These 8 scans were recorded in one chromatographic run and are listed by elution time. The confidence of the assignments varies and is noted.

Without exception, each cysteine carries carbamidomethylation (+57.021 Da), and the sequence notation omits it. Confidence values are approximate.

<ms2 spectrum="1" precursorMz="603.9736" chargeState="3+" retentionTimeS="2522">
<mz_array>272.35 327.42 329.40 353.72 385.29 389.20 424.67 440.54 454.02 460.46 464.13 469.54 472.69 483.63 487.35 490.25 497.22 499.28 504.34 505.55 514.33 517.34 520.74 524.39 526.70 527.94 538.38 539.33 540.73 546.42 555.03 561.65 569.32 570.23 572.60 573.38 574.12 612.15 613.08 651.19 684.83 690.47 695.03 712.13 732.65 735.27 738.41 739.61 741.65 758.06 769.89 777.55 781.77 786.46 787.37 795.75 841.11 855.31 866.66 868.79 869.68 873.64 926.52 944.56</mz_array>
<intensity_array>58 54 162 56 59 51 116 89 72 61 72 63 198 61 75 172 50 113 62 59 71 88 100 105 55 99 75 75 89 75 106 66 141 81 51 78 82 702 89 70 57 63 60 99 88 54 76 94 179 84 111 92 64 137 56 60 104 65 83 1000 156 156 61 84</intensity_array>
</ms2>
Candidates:
  SHSILTVGAASDDNLGPR (95%)
Bonds covered: 6 of 17
Taxon: Drosophila melanogaster
Observed mass: 1808.899 Da
Residues the ladder does not order: S1-G8, D12-L15, P17-R18
Fragment matches: 329.40 y3 | 873.64 y8 | 786.46 y7 | 769.89 b16^2+ | 777.55 b8-18 | 732.65 b15-18^2+ | 944.56 y9 | 866.66 b9 | 469.54 b10^2+ | 795.75 b8 | 272.35 y2 | 787.37 y7 isotope

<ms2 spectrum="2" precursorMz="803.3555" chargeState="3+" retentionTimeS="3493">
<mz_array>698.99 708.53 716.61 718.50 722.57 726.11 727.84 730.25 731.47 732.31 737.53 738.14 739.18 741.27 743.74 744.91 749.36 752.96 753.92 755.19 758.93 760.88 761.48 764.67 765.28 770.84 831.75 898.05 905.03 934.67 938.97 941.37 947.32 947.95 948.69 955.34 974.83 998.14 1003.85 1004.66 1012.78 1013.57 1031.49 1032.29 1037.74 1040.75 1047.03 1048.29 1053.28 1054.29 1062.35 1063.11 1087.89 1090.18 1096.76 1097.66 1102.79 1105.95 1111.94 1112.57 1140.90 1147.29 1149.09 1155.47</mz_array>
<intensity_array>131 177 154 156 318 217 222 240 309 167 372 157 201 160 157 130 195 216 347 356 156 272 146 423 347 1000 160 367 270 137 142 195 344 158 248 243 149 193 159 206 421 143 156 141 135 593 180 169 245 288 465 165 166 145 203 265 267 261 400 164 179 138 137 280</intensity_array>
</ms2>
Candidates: not identified
Observed mass: 2407.045 Da

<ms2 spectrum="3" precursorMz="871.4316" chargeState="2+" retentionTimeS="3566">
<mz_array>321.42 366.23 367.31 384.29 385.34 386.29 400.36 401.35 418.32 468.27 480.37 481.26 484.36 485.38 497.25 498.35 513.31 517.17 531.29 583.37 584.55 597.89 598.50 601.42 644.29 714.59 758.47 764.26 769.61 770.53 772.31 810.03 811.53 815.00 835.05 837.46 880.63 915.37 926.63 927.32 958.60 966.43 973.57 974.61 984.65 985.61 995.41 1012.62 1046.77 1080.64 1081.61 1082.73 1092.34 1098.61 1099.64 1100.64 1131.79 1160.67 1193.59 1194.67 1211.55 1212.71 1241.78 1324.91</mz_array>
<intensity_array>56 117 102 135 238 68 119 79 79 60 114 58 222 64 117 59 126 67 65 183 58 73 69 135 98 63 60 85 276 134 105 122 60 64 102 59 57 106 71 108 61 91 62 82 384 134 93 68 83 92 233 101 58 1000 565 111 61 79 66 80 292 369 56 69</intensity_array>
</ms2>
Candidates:
  QGSSGNLQTNAKNGTHK (40%)
Observed mass: 1740.849 Da
Fragment matches: 1098.61 y10 | 1099.64 y10 isotope | 1211.55 y11 | 385.34 y3 | 1081.61 y10-17 | 513.31 b6-18 | 772.31 b8 | 1082.73 y10-17 isotope | 644.29 b7 | 1080.64 y10-18 | 1194.67 y11-17 | 386.29 y3 isotope | 1193.59 y11-18 | 531.29 b6

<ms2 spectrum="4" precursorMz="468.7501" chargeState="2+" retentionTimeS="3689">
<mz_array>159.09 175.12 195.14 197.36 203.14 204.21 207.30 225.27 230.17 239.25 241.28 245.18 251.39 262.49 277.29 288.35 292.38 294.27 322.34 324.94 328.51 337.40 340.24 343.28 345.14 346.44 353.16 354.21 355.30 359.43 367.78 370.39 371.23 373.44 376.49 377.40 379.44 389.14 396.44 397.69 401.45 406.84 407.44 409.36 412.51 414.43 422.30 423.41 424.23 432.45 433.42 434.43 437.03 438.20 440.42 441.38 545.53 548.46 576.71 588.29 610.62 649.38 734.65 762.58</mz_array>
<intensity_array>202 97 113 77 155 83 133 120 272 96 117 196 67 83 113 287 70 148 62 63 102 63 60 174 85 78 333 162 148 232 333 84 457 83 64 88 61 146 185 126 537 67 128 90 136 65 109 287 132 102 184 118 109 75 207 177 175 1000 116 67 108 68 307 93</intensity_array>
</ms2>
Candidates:
  DSWFLLR (75%)
Observed mass: 935.486 Da
Fragment matches: 548.46 y4 | 401.45 y3 | 371.23 b3-18 | 367.78 y5^2+ | 734.65 y5 | 288.35 y2 | 159.09 imm W | 203.14 b2 | 389.14 b3 | 175.12 a2 or y1 | 762.58 b6 | 649.38 b5

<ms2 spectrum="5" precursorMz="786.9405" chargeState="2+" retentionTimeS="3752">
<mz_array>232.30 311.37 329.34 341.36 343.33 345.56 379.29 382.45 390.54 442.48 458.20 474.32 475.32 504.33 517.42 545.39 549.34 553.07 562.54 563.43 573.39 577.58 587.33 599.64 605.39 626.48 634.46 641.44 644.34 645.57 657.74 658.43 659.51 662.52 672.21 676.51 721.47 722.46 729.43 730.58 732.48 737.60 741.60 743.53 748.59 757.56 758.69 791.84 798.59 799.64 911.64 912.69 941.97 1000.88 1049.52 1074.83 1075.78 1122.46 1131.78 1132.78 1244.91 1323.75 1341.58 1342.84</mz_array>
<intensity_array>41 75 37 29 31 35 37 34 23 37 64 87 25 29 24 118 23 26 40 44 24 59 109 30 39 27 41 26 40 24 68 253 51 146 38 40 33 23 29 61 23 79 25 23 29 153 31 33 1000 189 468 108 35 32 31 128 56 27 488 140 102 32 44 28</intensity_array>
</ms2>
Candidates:
  AEKSFVERALPLGR (35%)
Observed mass: 1571.866 Da
Fragment matches: 1131.78 b10 | 911.64 y8 | 662.52 b6 | 1132.78 b10 isotope | 545.39 b5-18 | 912.69 y8 isotope | 1244.91 y11 | 474.32 b8^2+ | 311.37 b3-18 | 563.43 b5 | 634.46 a6 | 232.30 y2 | 329.34 b3 | 442.48 y4 | 626.48 y6

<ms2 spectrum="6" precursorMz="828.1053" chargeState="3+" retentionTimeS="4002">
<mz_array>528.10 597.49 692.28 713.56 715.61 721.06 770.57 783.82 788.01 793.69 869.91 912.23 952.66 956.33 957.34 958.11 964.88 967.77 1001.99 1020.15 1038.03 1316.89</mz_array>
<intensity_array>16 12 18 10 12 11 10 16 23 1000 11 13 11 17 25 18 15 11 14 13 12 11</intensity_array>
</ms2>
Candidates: unassigned
Observed mass: 2481.294 Da

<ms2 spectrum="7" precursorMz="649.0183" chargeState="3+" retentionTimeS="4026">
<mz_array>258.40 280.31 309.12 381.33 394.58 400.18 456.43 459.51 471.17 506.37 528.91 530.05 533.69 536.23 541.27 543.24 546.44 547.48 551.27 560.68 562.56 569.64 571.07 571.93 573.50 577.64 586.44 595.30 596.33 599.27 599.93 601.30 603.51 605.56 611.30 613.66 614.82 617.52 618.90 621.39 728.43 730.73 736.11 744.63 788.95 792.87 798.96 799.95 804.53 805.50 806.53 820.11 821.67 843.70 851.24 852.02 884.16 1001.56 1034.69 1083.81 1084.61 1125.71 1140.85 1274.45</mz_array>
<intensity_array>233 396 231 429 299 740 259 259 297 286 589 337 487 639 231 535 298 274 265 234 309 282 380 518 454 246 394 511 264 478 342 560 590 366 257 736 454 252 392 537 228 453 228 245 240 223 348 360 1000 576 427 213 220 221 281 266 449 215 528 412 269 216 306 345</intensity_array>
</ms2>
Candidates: no reliable match
Observed mass: 1944.033 Da

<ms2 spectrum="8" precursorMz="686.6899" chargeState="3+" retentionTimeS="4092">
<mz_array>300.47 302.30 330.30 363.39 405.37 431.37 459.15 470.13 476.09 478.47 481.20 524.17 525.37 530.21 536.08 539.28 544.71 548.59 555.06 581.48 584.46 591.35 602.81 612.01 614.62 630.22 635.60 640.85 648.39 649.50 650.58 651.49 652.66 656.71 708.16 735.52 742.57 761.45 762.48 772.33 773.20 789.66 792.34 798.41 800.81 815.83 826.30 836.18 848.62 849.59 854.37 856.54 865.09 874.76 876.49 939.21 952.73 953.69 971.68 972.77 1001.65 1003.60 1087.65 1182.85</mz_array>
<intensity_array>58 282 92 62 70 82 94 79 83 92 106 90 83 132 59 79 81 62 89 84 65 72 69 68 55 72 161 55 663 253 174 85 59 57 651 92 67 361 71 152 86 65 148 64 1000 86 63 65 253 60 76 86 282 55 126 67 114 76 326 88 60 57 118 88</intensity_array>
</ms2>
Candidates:
  NAEEMSPIVNPDILQFIK (75%)
Observed mass: 2057.048 Da
Fragment matches: 648.39 y5 | 761.45 y6 | 876.49 y7 | 1087.65 y9 | 544.71 y9^2+ | 854.37 b8-18 | 742.57 y13^2+ | 826.30 b15^2+

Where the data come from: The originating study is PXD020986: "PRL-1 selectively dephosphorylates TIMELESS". Biological source: Drosophila melanogaster. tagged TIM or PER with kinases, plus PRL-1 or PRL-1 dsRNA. Recorded for this sample: strain: S2; material: cells, immunoprecipitated gel band. Cleaved with trypsin. Setup: LTQ Orbitrap Elite, CID. Low-resolution MS/MS; allow 0.5 m/z on fragment masses.